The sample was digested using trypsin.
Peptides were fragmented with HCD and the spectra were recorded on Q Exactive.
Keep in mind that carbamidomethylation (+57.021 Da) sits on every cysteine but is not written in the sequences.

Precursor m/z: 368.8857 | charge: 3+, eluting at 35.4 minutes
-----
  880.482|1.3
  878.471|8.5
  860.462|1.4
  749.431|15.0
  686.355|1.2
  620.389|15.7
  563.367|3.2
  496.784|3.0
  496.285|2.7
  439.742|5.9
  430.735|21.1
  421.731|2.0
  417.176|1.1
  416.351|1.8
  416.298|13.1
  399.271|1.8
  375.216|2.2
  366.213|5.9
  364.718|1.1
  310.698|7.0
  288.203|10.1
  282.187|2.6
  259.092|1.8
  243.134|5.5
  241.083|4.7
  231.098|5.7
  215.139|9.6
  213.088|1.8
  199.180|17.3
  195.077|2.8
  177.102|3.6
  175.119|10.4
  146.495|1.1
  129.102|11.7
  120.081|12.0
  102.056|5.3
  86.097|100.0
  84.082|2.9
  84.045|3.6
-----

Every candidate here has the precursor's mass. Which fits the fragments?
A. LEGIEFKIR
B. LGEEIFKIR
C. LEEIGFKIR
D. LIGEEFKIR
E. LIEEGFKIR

LIEEGFKIR, candidate E. The counts of b and y ions that match are 7 for A, 6 for B, 9 for C, 8 for D and 12 for E.

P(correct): 99%
Ions assigned: 86.097 = imm. L/I | 430.735 = y_7-H2O²⁺ | 199.180 = a_2 | 620.389 = y_5 | 749.431 = y_6 | 416.298 = y_3 | 120.081 = imm. F | 175.119 = y_1 | 288.203 = y_2 | 215.139 = internal IE-CO | 878.471 = y_7 | 310.698 = y_5²⁺ | 366.213 = y_6-H2O²⁺ | 439.742 = y_7²⁺ | 231.098 = internal EE-CO | 243.134 = internal IE | 102.056 = imm. E | 241.083 = internal EE-H2O | 84.045 = imm. E-H2O | 563.367 = y_4 | 496.784 = y_8²⁺ isotope | 84.082 = imm. K-NH3 | 496.285 = y_8²⁺ | 282.187 = y_4²⁺ | 375.216 = y_6²⁺ | 399.271 = y_3-NH3 | 259.092 = internal EE | 860.462 = y_7-H2O